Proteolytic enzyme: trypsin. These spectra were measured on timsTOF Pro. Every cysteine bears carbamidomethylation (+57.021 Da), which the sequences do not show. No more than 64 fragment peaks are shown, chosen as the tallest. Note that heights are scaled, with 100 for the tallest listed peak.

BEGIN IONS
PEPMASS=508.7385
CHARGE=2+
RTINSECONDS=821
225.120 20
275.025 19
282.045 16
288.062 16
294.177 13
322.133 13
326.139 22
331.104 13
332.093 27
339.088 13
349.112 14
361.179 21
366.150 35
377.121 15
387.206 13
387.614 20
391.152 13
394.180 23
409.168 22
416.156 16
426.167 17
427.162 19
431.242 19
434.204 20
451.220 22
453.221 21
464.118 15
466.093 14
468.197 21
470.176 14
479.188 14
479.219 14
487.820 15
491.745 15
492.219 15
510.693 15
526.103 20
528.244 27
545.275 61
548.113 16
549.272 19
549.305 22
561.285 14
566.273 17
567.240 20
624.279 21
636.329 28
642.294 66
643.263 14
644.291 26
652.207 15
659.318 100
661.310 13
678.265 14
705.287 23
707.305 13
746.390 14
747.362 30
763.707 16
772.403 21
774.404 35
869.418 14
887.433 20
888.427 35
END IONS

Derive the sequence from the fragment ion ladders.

With a charge of 2+, the precursor at m/z 508.7385 amounts to 1015.462 Da as a neutral molecule.

y ladder (C-terminus first), start = water + proton (19.018):
y2 294.177: +275.159 = a mass that would fit F + K
y3 431.242: +137.065 = H
y4 545.275: +114.033 = N
y5 659.318: +114.043 = N
y6 772.403: +113.085 = L/I
y7 887.433: +115.030 = D
The last y ion falls 129.04 short of MH+, which corresponds to E

So far the sequence reads EDLNNH[275.159], with masses in place of the unread parts. Read L as L or I.

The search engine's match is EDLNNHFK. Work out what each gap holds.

FK accounts for the 275.159 gap (calc. 275.163).
Peptide mass: 1015.472 Da (calculated).

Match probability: 99%
Fragment matches:
659.318: y5
642.294: y5-NH3
545.275: y4
366.150: NNH internal
528.244: y4-NH3
705.287: b6-H2O
772.403: y6
887.433: y7
431.242: y3
869.418: y7-H2O
294.177: y2